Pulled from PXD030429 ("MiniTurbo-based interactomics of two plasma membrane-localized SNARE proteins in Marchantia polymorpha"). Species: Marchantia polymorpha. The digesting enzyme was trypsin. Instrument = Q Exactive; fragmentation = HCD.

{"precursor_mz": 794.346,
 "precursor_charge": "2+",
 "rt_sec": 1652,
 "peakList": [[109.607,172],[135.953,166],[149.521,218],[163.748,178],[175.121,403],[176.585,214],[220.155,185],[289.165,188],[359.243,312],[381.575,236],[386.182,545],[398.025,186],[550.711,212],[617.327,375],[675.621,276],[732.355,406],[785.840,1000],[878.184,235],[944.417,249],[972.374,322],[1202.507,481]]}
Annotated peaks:
175.121 y1
359.243 y3
617.327 y5
732.355 y6
944.417 y8
1202.507 y10
386.182 b4
550.711 b10^2+
785.840 precursor-NH3^2+
Potential peptides:
  RGGDEEPDDEEALR, 99%
Modified residues: none; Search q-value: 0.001; Protein match: ABC transporter domain-containing protein (AXG93_673s1320, A0A176WKS9); Location: 52-65; Protein's organism: Marchantia polymorpha; Precursor neutral mass: 1586.677 Da